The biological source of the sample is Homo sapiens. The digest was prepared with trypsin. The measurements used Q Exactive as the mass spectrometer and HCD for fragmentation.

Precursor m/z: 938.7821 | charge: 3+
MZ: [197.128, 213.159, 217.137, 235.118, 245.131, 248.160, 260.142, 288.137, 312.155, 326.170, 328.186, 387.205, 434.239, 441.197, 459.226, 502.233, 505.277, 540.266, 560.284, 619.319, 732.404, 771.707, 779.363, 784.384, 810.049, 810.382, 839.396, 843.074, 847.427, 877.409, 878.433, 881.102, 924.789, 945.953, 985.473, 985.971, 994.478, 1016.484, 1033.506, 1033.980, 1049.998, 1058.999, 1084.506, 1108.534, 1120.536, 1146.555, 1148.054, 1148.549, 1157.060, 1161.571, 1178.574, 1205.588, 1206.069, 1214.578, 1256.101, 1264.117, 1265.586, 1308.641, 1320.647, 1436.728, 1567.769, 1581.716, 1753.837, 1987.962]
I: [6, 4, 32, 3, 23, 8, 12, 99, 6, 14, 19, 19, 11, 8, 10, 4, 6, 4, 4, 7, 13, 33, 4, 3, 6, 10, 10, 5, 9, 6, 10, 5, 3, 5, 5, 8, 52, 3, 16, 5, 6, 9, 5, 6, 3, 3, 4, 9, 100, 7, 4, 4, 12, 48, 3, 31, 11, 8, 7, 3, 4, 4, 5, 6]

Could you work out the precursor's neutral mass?
The expression (m/z − 1.00728) × 3 evaluates to 2813.324 Da.

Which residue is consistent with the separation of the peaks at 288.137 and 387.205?
Spacing 99.068 -> valine (V), residue mass 99.068.

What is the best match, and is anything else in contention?
[+43.0058]-MIVDPVEPHGEMKFQWDLNAWTK
Posterior probability: 0.85
Competing matches: none of these (0.15)

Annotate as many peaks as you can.
197.128 internal-PV
213.159 internal-IV
235.118 internal-PH
248.160 y2
260.142 a2
288.137 b2
312.155 internal-VDP
326.170 internal-PVE
328.186 internal-IVD
387.205 b3
434.239 y3
441.197 internal-DPVE
502.233 b4
505.277 y4
560.284 internal-PVEPH
619.319 y5
732.404 y6
784.384 y12++
810.049 y20+++
810.382 y20+++ 13C
843.074 y21+++
847.427 y7
945.953 y15++
985.473 y16-H2O++
985.971 y16-NH3++
994.478 y16++
1016.484 y8-NH3
1033.506 y8
1049.998 y17-H2O++
1058.999 y17++
1108.534 y18++
1148.054 y19-H2O++
1148.549 y19-NH3++
1157.060 y19++
1161.571 y9
1206.069 y20-NH3++
1214.578 y20++
1264.117 y21++
1308.641 y10
1320.647 y22++
1436.728 y11
1567.769 y12
1753.837 y14
1987.962 y16